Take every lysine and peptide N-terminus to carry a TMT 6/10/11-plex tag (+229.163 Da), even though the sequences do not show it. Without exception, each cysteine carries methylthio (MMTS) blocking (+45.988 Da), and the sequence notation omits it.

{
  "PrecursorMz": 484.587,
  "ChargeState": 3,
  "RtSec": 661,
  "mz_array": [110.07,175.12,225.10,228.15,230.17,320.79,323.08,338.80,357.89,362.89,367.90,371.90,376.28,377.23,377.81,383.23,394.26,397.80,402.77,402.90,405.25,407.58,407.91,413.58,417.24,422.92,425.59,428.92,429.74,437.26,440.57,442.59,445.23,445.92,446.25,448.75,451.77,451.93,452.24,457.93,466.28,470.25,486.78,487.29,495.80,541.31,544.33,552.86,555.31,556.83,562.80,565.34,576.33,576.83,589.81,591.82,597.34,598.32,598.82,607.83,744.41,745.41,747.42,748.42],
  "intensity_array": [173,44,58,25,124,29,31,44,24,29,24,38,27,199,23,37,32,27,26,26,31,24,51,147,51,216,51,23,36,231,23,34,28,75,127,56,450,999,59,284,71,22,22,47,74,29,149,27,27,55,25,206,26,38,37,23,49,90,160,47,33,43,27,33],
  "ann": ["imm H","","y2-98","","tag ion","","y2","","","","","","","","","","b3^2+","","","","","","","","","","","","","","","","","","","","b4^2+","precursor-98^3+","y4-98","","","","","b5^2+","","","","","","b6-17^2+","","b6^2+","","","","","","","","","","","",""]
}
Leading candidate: AKEDARHS(ph)
Match probability: 0.85
Next best: nothing close
Modified residues: phosphorylation on S8
Chemical formula: C52[13C]8H101N16[15N]2O21P
Explained intensity: 41%
Cleavages seen: 4 of 7
From protein: Calpastatin (Cast, P51125)
Residues: 781-788
Stretches of unproven order: A1-E3, H7-S8

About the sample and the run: Sample organism: Mus musculus. Sample details: strain: C57BL/6J; material: quadriceps muscle; extract: TiO2 phosphopeptide enrichment (acetyl-lysine flow-through); sex: male; mixed groups: young, aged, aged + Corylin, pooled reference. The sample was digested using trypsin. Mass spectrometer used: Orbitrap Fusion Lumos.